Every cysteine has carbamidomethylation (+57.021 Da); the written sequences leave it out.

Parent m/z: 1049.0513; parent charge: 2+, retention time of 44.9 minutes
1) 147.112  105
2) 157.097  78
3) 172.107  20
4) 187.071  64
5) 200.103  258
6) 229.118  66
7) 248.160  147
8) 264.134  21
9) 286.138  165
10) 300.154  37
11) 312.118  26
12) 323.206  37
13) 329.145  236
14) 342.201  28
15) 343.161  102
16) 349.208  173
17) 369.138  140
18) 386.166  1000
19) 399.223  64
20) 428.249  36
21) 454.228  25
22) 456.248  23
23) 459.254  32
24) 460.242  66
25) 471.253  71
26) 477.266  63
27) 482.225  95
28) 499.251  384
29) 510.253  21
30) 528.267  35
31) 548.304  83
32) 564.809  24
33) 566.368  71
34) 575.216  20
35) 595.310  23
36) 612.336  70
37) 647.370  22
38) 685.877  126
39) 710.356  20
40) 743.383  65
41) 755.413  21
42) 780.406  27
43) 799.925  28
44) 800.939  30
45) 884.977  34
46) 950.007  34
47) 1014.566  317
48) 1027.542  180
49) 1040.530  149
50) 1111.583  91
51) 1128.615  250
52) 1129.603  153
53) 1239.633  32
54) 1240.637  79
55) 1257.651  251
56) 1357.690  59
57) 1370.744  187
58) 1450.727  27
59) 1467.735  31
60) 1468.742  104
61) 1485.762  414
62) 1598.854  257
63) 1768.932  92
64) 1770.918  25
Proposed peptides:
#1 [+43.0058]-GVEGLIDIENPNRVAQTTK (very high)
Mods: carbamylation on the N-terminus | Chemical formula: C88H149N27O32 | Calculated mass: 2096.0862 Da | Error: +0.9 ppm | Backbone bonds with an ion: 15 of 18 | Protein match: 28 kDa heat- and acid-stable phosphoprotein (PDAP1, Q13442) | Species: Homo sapiens | Observed mass: 2096.088 Da
Labelled peaks: 386.17: b4 | 1485.76: y13 | 499.25: b5 | 1014.57: y9 | 200.10: b2 | 1598.85: y14 | 1257.65: y11 | 1128.62: y10 | 329.15: b3 | 1370.74: y12 | 349.21: y3 | 286.14: int(VEG) | 1040.53: prec-NH3^2 | 248.16: y2 | 685.88: y12^2 | 147.11: y1 | 1468.74: y13-NH3 | 1768.93: y16 | 1111.58: y10-NH3 | 548.30: y5 | 1240.64: y11-NH3 | 471.25: a5 | 612.34: b6 | 460.24: y4-NH3 | 229.12: int(VE) | 743.38: y13^2 | 187.07: int(EG) | 399.22: int(VEGL) | 477.27: y4 | 300.15: int(EGL) | 884.98: y16^2 | 459.25: y4-H2O | 1239.63: y11-H2O | 1467.74: y13-H2O | 342.20: int(LID) | 799.93: y14^2 | 1450.73: b13 | 454.23: int(IENP) | 564.81: y10^2 | 647.37: y6 | 172.11: a2

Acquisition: Sample source (organism): Homo sapiens. Sample details: material: lung tissue; clinical group: lung squamous cell carcinoma tumor; method: label-free LC-MS/MS, Q Exactive, basic reversed-phase fractionation; fraction: bRPLC fraction 04. Protease used: trypsin. The fragmentation method was HCD.